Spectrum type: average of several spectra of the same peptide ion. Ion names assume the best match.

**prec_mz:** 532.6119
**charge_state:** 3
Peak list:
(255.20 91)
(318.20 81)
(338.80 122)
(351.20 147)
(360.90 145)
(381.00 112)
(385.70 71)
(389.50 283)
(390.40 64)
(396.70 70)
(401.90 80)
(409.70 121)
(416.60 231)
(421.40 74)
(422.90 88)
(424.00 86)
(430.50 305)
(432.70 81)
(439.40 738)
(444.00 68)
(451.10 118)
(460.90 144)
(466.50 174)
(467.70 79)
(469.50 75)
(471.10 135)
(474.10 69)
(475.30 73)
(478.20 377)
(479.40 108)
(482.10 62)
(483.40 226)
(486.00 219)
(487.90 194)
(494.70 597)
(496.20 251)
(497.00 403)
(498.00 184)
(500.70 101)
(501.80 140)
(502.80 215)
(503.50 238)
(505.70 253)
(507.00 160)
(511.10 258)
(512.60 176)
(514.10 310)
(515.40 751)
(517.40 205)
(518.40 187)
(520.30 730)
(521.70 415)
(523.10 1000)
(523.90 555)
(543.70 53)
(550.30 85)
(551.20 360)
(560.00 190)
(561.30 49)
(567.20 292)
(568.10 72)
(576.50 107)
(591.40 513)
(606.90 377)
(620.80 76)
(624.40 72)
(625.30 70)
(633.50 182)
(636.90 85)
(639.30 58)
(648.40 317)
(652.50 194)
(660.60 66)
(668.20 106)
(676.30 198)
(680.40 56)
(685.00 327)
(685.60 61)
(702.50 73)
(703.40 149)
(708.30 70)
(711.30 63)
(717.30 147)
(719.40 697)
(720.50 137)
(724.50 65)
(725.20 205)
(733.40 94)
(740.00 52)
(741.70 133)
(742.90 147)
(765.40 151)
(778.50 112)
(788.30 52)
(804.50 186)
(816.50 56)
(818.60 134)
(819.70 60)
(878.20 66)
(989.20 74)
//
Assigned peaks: 409.70 y_7(2+) | 439.40 b_8(2+) | 478.20 y_4 | 479.40 y_4+i | 503.50 b_9(2+) | 515.40 y_9(2+) | 560.00 b_10(2+) | 567.20 b_5 | 568.10 b_5+i | 591.40 y_5 | 633.50 b_11(2+) | 719.40 y_6 | 720.50 y_6+i | 818.60 y_7 | 819.70 y_7+i
Proposed sequence: IDHSNPNVQIM[+15.9949]ALK, 99%
Chemical formula: C68H114N20O22S | Monoisotopic mass: 1594.8137 Da | Share of listed intensity explained: 24%

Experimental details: The sample is from Schizosaccharomyces pombe. Spectra were acquired by CID fragmentation. Fragment tolerance: 0.5 m/z.